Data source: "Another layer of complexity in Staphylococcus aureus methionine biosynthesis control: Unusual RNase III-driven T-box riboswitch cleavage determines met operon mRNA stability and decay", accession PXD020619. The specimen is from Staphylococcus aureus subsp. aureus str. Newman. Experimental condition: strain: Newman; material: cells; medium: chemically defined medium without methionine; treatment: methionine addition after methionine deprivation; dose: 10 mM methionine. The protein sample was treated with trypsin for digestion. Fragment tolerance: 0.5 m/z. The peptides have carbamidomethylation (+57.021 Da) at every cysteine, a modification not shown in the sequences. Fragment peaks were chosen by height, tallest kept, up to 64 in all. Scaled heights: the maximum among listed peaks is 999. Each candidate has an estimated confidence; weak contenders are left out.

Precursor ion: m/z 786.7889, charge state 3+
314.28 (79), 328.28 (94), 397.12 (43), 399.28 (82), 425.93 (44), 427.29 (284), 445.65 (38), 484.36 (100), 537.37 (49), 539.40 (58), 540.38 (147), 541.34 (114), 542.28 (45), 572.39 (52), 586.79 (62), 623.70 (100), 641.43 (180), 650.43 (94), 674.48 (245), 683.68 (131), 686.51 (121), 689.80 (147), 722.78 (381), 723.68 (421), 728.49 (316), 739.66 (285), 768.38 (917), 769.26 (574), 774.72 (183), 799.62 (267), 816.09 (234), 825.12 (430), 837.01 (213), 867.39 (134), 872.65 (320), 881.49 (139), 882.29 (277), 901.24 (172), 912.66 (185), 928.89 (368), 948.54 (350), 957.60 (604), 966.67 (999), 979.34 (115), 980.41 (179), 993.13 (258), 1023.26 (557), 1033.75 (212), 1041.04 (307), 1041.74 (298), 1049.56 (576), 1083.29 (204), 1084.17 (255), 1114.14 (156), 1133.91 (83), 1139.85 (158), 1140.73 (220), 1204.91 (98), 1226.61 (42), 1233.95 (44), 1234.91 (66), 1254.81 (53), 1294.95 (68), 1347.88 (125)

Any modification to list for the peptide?
Yes, this peptide has a heavy SILAC label on R22.

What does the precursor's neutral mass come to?
2357.345 Da, i.e. (m/z − 1.00728) × 3.

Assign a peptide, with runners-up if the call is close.
VIDVPTPNIDAVIVIASTILER(+10.01)
Match probability: 99%
Alternative assignments: nothing close

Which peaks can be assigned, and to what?
y2: 314.28
y4: 540.38
y5: 641.43
y6: 728.49
y7: 799.62
y8: 912.66
y12: 1294.95
y16(2+): 867.39
b3: 328.28
b12: 1234.91
b13: 1347.88
b13(2+): 674.48
b14(2+): 723.68
b16(2+): 816.09
b20(2+): 1023.26
b18-H2O(2+): 901.24
a4: 399.28
y3 or b4: 427.29
b19-H2O(2+) or y18-H2O(2+): 957.60
y18(2+) or b19(2+): 966.67

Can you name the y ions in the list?
y2, y4, y5, y6, y7, y8, y12 and y16.

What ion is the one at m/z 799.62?
The ion y7 gives the peak at m/z 799.62; it corresponds to the last 7 residues (ASTILER), charge 1+.

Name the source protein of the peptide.
6-phosphogluconate dehydrogenase, decarboxylating (NWMN_2201, A0A0H3KID5), residues 315 to 336.